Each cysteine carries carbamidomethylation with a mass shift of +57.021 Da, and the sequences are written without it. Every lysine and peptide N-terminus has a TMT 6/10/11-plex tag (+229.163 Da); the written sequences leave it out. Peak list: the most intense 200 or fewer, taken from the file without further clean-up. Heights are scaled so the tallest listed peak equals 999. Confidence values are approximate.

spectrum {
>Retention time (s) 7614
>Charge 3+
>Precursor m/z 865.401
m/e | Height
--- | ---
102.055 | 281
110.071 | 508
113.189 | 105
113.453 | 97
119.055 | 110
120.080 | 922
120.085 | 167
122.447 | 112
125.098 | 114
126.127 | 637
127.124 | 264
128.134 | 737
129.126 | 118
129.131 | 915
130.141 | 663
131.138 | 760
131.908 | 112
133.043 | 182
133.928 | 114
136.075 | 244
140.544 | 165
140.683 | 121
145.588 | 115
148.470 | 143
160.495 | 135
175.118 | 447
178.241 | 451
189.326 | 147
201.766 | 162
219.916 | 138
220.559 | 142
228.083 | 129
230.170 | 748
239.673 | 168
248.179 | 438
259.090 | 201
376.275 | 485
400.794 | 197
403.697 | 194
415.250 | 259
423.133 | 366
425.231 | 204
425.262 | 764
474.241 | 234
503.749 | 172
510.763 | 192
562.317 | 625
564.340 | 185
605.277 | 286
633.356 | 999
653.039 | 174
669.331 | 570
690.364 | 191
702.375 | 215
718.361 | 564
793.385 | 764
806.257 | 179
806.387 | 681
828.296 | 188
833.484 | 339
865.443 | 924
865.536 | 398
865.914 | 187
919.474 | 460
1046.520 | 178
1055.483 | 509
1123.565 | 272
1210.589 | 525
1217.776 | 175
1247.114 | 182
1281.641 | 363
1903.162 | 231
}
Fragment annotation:
ion	m/z
y1 +R	175.118
y3 +HL	425.262
y5 +ED	669.331
y6 +H	806.387
y6²⁺	403.697
y7 +I	919.474
y9 +GF	1123.565
y10 +S	1210.589
y11 +A	1281.641
b2 +NA	415.250
b3 +F	562.317
b4 +A	633.356
b5 +C	793.385
b7 +FD	1055.483
int EE	259.090
int CFD	423.133
Imm-E	102.055
Imm-H	110.071
Imm-F	120.080
Imm-C(cam)	133.043
cleaved tag	230.170
reporter ion	126.127
reporter ion	127.124
reporter ion	128.134
reporter ion	129.126
reporter ion	129.131
reporter ion	130.141
reporter ion	131.138
Best candidate: NAFACFDEEASGFIHEDHLR
P(correct): 99%
Modified residues: only the fixed ones
Molecular formula: C111[13C]4H165N30[15N]O36S
Calculated monoisotopic mass: 2593.1859 Da
Share of listed intensity explained: 60%
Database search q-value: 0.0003
Source protein: EF-hand domain-containing protein (MYL9, A0ABI8AEB7)
Position in protein: 105-124

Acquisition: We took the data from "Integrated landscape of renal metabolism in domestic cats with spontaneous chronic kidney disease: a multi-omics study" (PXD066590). The material is from Felis catus. Sample details: material: kidney cortex. Cleavage enzyme: trypsin. Spectra were acquired on Orbitrap Fusion Lumos.